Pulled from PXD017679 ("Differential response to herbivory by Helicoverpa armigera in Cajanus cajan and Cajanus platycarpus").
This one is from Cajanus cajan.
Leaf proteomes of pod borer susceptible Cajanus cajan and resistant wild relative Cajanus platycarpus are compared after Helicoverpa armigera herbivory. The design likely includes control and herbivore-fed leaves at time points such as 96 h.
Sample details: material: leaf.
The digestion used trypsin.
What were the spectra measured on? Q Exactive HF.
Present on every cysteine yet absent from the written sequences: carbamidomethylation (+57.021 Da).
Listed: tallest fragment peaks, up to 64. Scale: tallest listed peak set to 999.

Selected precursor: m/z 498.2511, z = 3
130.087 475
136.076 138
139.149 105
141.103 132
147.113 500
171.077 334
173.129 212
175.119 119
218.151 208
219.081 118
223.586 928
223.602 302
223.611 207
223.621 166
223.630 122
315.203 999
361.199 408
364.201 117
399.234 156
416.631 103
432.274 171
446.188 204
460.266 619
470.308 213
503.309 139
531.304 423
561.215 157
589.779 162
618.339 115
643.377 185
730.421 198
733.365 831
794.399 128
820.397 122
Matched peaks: 147.113 = y1+, 218.151 = y2+, 315.203 = y3+, 361.199 = b3+, 460.266 = b4+, 531.304 = b5+, 618.339 = b6+, 733.365 = b7+, 820.397 = b8+, 589.779 = b11++, 130.087 = y1-NH3+, 432.274 = a4+, 503.309 = a5+, 446.188 = N(deam)SKD internal
Peptide call: RGFVASN(deam)SKDDPAK
Estimated probability: 99%
Modifications: deamidation on N7
Theoretical neutral mass: 1491.7318 Da
Matched intensity: 56%
Bonds covered: 9 of 13
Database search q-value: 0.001
Precursor neutral mass: 1491.731 Da